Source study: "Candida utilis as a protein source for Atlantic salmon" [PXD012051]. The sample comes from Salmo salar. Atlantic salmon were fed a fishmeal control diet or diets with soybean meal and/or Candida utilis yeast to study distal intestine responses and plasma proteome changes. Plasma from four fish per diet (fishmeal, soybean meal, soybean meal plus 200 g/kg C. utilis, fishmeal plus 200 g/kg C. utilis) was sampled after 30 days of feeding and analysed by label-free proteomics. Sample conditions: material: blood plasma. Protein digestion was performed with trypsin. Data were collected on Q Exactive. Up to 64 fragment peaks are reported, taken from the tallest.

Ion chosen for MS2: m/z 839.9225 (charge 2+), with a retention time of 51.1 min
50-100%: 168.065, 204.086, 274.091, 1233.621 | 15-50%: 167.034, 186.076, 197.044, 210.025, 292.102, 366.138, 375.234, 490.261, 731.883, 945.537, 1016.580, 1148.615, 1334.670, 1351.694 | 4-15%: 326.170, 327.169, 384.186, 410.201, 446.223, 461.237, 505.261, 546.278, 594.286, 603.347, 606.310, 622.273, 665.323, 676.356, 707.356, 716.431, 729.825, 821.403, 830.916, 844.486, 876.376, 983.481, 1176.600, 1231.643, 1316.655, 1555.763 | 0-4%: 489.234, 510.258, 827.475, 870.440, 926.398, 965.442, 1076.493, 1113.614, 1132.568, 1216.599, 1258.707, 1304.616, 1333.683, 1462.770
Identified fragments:
y3+ 375.234
y4+ 490.261
y5+ 603.347
y6+ 716.431
y7+ 844.486
y8+ 945.537
y9+ 1016.580
y10+ 1176.600
y11+ 1233.621
y12+ 1334.670
y13+ 1462.770
y13++ 731.883
b4+ 446.223
b10+ 1076.493
b12+ 1304.616
y7-NH3+ 827.475
y11-NH3+ 1216.599
y12-H2O+ 1316.655
b3-H2O+ 327.169
precursor-H2O++ 830.916
Interpretation: TDKTGC[+57.0215]ATQIIDVTR
Estimated confidence: confident, 99%
Competing matches: none found
Modifications: carbamidomethylation on C6
Calculated monoisotopic mass: 1677.8356 Da
Mass error: -3.1 ppm
Bonds covered: 11 of 14
Protein match: Alpha-2-macroglobulin (LOC106580937, A0ABM3DLD8)
Location: 291-305